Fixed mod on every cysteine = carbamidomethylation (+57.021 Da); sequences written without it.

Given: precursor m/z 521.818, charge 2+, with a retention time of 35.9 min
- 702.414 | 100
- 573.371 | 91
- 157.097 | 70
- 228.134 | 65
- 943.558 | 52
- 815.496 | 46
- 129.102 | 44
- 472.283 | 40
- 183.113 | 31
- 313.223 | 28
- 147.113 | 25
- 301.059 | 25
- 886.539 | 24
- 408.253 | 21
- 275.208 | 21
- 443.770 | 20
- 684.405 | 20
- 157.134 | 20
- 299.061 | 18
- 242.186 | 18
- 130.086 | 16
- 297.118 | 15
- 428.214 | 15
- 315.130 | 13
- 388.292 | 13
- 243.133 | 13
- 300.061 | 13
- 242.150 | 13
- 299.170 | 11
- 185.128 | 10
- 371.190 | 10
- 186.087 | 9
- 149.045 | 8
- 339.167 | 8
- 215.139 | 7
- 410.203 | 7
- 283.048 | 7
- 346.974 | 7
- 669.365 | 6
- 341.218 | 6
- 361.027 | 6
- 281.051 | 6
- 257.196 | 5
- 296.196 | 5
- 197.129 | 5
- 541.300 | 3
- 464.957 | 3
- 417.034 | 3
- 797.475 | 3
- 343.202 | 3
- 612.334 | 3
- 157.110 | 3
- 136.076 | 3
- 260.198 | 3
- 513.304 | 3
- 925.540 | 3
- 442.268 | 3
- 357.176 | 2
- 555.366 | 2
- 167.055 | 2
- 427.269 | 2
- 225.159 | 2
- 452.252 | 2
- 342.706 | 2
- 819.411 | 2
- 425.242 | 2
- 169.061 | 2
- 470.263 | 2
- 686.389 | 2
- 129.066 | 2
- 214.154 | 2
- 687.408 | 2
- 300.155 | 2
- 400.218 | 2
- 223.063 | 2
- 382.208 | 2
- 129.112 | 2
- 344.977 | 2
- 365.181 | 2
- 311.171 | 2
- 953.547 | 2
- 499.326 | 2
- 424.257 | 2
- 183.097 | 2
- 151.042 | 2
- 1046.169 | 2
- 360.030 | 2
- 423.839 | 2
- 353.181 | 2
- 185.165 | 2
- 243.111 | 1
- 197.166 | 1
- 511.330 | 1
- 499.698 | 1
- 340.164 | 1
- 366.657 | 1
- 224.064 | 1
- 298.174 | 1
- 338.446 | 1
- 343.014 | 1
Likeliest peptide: VGALEGQLKK [secure]
Modifications: none
Theoretical neutral mass: 1041.6182 Da
Intensity explained: 79%
Source protein: Cathepsin K (CTSK, P43235)
Protein positions: 145-154
Taxon: Homo sapiens
Precursor neutral mass: 1041.621 Da
Order not fixed by the main ion series: G6-Q7
Ion assignments:
- y6, 702.414
- y5, 573.371
- b2, 157.097
- b3, 228.134
- y9, 943.558
- y7, 815.496
- a2, 129.102
- y9++, 472.283
- a4, 313.223
- y1, 147.113
- y8, 886.539
- y7++, 408.253
- y2, 275.208
- y8++, 443.770
- y6-H2O, 684.405
- AL-CO internal, 157.134
- LK internal, 242.186
- y1-NH3, 130.086
- EGQ-H2O internal, 297.118
- LEGQ internal, 428.214
- EGQ internal, 315.130
- y3, 388.292
- LE internal, 243.133
- QL internal, 242.150
- GQL internal, 299.170
- AL internal, 185.128
- GALE internal, 371.190
- GQ internal, 186.087
- LE-CO internal, 215.139
- b4, 341.218
- y2-H2O, 257.196
- y6-NH3++, 343.202
- precursor-NH3++, 513.304
- y9-H2O, 925.540
- a5, 442.268
- GQLK internal, 427.269
- b5-H2O, 452.252
- y6-H2O++, 342.706
- b5, 470.263
- GA internal, 129.066
- QL-CO internal, 214.154
- LEG internal, 300.155
- y4-NH3, 499.326

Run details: Derived from Homo sapiens. The fragmentation method was HCD.